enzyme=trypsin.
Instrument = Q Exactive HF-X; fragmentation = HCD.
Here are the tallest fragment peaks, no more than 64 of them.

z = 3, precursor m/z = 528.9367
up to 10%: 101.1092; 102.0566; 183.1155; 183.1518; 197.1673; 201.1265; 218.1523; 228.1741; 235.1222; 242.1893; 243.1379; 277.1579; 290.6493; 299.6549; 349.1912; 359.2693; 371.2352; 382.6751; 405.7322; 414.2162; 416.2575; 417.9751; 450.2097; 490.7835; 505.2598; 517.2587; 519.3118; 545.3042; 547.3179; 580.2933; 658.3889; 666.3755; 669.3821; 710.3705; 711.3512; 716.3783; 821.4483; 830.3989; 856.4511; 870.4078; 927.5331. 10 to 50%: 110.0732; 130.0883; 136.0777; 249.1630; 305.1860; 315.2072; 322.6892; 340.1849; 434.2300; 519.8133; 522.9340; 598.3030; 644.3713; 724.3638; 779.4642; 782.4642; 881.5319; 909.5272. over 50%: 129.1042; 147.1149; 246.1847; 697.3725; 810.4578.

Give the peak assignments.
147.1149 [y1 +K] | 218.1523 [y2 +A] | 315.2072 [y3 +P] | 416.2575 [y4 +T] | 545.3042 [y5 +E] | 658.3889 [y6 +L] | 821.4483 [y7 +Y] | 724.3638 [y13^2+] | 235.1222 [b2 +HP] | 382.6751 [b7^2+] | 129.1042 [y1-H2O] | 130.0883 [y1-NH3] | 201.1265 [y2-NH3] | 517.2587 [b5-H2O] | 522.9340 [precursor-H2O^3+] | 101.1092 [imm K] | 102.0566 [imm E] | 110.0732 [imm H] | 136.0777 [imm Y]

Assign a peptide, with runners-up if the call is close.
{"HPDGKNDYLETPAK": 0.99}
Apparently also in the isolation window: REQPSVIVK [z=2] - 246.1847 [y2] | 359.2693 [y3] | 414.2162 [b3] | 598.3030 [b5] | 697.3725 [b6] | 810.4578 [b7] | 909.5272 [b8]